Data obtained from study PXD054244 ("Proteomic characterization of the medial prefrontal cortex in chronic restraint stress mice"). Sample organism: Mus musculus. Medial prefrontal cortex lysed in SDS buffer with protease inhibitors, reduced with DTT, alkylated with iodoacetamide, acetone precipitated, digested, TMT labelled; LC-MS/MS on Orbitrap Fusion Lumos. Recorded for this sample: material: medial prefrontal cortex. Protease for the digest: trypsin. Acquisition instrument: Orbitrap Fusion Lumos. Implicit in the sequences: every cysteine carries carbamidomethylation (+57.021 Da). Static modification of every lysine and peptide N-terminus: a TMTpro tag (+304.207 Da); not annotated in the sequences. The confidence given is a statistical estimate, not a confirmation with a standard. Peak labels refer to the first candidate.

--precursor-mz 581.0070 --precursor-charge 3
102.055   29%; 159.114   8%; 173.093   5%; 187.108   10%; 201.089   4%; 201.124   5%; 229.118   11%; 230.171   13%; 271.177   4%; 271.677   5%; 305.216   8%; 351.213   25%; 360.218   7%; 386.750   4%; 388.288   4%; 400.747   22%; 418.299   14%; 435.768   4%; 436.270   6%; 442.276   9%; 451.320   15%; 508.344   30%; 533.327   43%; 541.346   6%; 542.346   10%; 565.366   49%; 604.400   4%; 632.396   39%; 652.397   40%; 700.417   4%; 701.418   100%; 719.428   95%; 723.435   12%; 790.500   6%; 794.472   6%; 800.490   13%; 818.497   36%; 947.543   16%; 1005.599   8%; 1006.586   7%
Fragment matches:
- b4-H2O, 701.418
- b4, 719.428
- y3, 565.366
- b2, 533.327
- y4, 652.397
- b3, 632.396
- b5, 818.497
- y2, 508.344
- imm(E), 102.055
- b6, 947.543
- y1, 451.320
- b1, 418.299
- b5-H2O, 800.490
- y5, 723.435
- int. VE, 229.118
- int. VS, 187.108
- tag ion, 305.216
- int. VS-CO, 159.114
- y6, 794.472
- a5, 790.500
- int. VE-CO, 201.124
- int. EA-CO, 173.093
- a3, 604.400
- int. EA, 201.089
Candidates, best first:
* IDVSVEAASGGK (confidence 0.99)
Monoisotopic mass: 1739.9915 Da
Mass error: +4.4 ppm
Matched intensity: 81%
Bonds covered: 11 of 11
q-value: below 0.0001
Protein: Dihydrolipoyl dehydrogenase, mitochondrial (Dld, O08749)
Location: 289-300
Organism: Mus musculus